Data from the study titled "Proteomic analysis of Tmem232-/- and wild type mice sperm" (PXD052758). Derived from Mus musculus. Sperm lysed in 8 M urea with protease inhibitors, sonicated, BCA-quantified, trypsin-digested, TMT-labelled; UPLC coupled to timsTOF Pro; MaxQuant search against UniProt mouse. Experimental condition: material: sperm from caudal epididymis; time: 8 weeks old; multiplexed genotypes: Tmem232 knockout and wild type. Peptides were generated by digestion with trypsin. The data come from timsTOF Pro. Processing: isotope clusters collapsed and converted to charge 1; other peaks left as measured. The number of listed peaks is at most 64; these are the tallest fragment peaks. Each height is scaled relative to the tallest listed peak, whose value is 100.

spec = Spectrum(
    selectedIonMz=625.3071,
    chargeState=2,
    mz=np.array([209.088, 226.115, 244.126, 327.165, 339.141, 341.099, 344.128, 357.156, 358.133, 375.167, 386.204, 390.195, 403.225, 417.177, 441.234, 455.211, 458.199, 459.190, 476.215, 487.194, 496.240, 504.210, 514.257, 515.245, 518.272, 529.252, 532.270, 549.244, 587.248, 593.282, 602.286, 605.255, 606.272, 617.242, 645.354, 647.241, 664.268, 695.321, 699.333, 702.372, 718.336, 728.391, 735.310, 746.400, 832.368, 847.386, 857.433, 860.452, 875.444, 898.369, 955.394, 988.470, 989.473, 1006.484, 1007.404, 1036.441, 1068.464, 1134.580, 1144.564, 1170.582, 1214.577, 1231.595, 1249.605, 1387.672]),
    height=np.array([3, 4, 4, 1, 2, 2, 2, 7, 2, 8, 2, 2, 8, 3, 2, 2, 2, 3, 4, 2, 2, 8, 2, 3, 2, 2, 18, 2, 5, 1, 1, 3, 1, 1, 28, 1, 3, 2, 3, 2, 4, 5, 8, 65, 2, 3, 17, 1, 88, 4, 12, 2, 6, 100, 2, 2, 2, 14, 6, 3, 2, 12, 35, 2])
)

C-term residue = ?
Arginine, symbol R.

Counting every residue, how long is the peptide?
Peptide length = 10 residues.

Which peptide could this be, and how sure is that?
DKMETLEIDR
Certainty: firm

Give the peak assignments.
y8 at 1006.484, y7 at 875.444, y6 at 746.400, parent at 1249.605, y5 at 645.354, y4 at 532.270, y7-H2O at 857.433, y9 at 1134.580, y3 at 403.225, b3 at 375.167, b4 at 504.210, b3-H2O at 357.156, y6-H2O at 728.391, b5-H2O at 587.248, b2 at 244.126, b6 at 718.336, a4 at 476.215, b2-H2O at 226.115, y4-NH3 at 515.245, b5 at 605.255, b7 at 847.386, y3-NH3 at 386.204, y4-H2O at 514.257, b9-H2O²⁺ at 529.252, y8-H2O at 988.470

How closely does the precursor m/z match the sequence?
The expected m/z is 625.3083, making the error -1.9 ppm.

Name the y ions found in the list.
y3, y4, y5, y6, y7, y8 and y9.

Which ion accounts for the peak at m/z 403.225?
What appears at m/z 403.225 is y3, namely the last 3 residues (IDR), charge 1+.

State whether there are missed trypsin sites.
Cleavage did not occur after K2; the total is 1.